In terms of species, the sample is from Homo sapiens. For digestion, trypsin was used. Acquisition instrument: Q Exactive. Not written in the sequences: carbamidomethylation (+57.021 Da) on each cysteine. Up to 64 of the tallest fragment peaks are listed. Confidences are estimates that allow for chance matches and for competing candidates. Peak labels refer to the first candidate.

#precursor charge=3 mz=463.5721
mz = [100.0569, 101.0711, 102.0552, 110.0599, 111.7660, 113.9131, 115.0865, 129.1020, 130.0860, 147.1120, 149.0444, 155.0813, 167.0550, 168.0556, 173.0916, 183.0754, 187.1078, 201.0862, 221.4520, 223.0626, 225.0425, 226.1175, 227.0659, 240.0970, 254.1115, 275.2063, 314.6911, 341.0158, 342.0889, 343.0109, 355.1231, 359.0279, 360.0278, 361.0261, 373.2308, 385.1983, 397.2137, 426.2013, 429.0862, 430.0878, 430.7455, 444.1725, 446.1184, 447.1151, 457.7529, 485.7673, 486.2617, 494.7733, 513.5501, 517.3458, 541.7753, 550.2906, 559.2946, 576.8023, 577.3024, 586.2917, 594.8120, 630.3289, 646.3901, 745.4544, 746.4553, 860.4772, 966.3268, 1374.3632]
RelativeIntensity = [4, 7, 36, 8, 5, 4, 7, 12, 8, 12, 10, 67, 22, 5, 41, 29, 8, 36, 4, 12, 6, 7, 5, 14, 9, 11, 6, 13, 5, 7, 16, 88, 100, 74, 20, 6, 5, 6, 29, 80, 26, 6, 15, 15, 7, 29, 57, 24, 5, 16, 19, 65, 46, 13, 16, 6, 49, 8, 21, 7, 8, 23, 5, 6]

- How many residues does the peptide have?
  It has 11 residues.

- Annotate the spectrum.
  {"y1+": 147.1120, "y2+": 275.2063, "y3+": 517.3458, "y4+": 646.3901, "y5+": 745.4544, "y5++": 373.2308, "y6+": 860.4772, "y6++": 430.7455, "y7++": 494.7733, "y8++": 559.2946, "y9++": 594.8120, "y10++": 630.3289, "b2+": 201.0862, "y1-H2O+": 129.1020, "y1-NH3+": 130.0860, "y4-H2O++": 314.6911, "y7-H2O++": 485.7673, "y7-NH3++": 486.2617, "y8-H2O++": 550.2906, "y9-NH3++": 586.2917, "b2-H2O+": 183.0754, "b3-H2O+": 254.1115, "a1+": 102.0552, "a2+": 173.0916, "int. AEQD": 444.1725, "imm Q": 101.0711}

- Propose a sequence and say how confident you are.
  EAAEQDVEK[GG]KK, fairly confident, 90%; or EAAEQDVEKK[GG]K, doubtful, 5%

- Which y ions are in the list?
  y1, y2, y3, y4, y5, y6, y7, y8, y9 and y10.

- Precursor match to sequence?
  Referenced to the computed m/z of 463.5721, the error is +0.1 ppm.

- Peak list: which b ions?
  b2.